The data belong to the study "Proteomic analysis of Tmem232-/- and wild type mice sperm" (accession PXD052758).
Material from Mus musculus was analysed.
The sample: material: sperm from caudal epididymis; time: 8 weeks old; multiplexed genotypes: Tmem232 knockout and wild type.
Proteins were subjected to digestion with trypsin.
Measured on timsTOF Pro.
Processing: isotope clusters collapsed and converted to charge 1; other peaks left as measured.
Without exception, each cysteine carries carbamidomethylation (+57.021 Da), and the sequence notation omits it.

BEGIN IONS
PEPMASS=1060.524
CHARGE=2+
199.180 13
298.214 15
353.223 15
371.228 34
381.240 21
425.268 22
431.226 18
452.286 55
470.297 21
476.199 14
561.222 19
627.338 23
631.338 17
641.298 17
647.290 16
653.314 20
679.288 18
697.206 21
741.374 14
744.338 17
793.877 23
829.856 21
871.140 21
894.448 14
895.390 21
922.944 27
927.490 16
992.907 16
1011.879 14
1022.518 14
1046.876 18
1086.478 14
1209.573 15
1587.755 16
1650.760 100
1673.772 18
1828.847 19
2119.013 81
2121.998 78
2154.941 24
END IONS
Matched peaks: 1086.48 is y9 | 1650.76 is y15 | 298.21 is b3 | 470.30 is b5 | 452.29 is b5-H2O | 371.23 is int VVTA
Peptide: VVVTAPSPDAPM(ox)FVM(ox)GVNEK (prob. 60%)
Neutral mass: 2119.033 Da